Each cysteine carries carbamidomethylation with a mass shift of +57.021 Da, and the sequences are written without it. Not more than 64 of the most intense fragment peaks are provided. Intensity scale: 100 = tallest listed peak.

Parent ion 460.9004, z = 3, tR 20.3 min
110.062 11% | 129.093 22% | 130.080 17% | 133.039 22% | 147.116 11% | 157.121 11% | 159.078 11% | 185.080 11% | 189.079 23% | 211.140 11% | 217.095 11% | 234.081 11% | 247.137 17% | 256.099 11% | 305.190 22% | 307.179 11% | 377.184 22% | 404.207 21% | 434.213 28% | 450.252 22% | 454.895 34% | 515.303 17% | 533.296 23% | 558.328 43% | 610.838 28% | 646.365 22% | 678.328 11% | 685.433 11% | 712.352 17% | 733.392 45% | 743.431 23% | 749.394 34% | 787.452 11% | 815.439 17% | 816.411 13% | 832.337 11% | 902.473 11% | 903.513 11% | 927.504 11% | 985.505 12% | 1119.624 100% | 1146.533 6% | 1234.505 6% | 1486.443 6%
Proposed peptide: CTGYRPIVESAK (confidence 99%)
Theoretical neutral mass: 1379.6867 Da
Intensity explained: 43%
Cleavages seen: 9 of 11
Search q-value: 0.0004
Order not shown by the fragments: G3-Y4, S10-A11
Peaks accounted for: 133.039 = a1, 147.116 = y1, 159.078 = internal-TG, 305.190 = y3, 434.213 = y4, 450.252 = y8^2, 454.895 = prec-H2O^3, 515.303 = y5-H2O, 533.296 = y5, 610.838 = y11^2, 646.365 = y6, 743.431 = y7, 1119.624 = y10, 1146.533 = b10-NH3

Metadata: Enzymatic digestion was performed using trypsin.